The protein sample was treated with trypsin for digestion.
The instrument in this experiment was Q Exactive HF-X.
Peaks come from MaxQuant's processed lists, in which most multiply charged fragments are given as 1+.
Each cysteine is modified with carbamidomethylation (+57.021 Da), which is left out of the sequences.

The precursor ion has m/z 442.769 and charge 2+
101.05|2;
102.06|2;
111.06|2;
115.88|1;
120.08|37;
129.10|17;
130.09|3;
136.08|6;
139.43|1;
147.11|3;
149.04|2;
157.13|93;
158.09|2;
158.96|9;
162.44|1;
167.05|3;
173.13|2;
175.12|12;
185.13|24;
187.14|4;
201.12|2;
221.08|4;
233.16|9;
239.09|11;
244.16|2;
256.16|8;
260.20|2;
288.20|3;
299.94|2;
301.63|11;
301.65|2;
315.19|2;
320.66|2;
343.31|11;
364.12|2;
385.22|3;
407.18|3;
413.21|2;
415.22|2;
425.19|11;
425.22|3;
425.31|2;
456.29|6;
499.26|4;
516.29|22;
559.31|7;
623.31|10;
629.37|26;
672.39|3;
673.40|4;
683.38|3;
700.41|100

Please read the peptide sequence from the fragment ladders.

Precursor m/z 442.769, charge 2+, neutral mass 883.523 Da.

y ladder as read from the C-terminus, with water plus a proton (19.018) as the base:
y1 175.12: +156.10 = R
y2 288.20: +113.08 = L/I
y4 516.29: +228.09 = a gap (could be M + P, or N + N, in either order)
y5 629.37: +113.08 = L/I
y6 700.41: +71.04 = A
Delta mass, final y ion to intact peptide (MH+): 184.12 = a gap (could be A + L/I, in either order)

Reading the b ions from the N-terminus, with a proton (1.007) as the start:
b2 185.13: +184.12 = a gap (could be A + L/I, in either order)
b3 256.16: +71.03 = A

Combined: (184.12 Da)AL(228.09 Da)LR. These steps give only the mass of each gap. Leu and Ile weigh the same, so both are written L.

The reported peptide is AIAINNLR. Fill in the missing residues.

- AI: calculated 184.121, observed 184.12
- NN: calculated 228.086, observed 228.09
Whole peptide: calculated 883.524 Da, measured 883.523.

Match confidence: 98%
Interpreted peaks:
700.41,y6
157.13,a2
629.37,y5
185.13,b2
516.29,y4
175.12,y1
256.16,b3
499.26,y4-NH3
683.38,y6-NH3
385.22,y3-NH3
288.20,y2
413.21,internal AINN
158.09,y1-NH3
315.19,y5²⁺